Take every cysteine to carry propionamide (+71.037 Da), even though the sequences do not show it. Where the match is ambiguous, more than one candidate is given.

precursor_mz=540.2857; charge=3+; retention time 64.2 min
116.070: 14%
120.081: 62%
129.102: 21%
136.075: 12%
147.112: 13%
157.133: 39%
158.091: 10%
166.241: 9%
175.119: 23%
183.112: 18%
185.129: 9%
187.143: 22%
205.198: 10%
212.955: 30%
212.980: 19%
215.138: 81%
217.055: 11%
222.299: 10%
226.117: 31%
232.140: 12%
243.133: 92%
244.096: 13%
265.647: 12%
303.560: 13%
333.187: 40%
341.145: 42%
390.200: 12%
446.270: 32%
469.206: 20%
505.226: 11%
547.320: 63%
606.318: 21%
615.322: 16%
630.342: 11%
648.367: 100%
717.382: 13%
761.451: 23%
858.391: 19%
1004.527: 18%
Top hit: VE[Methyl]FPQDQLTTLTGR
Probability correct: 0.90
Modified residues: methylation on E2
Explained intensity: 70%
Observed mass: 1617.835 Da
Residues the ladder does not order: V1-E2, P4-Q5, D6-Q7
What each peak is: immonium F at 120.081, y1-NH3 at 158.091, y1 at 175.119, a2 at 215.138, int(PQ) at 226.117, y2 at 232.140, b2 at 243.133, y5-NH3++ at 265.647, y3 at 333.187, int(PQD) at 341.145, b3 at 390.200, y4 at 446.270, int(PQDQ) at 469.206, y5 at 547.320, y11-H2O++ at 606.318, y6 at 648.367, y7 at 761.451, b7 at 858.391, y9 at 1004.527

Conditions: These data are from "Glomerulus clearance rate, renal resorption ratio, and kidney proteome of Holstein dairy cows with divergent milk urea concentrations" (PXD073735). Sample source (organism): Bos taurus. Sample details: strain: German Holstein; material: kidney cortex and medulla; medium: total mixed ration, 15% crude protein. For digestion, trypsin was used. What were the spectra measured on? Q Exactive HF.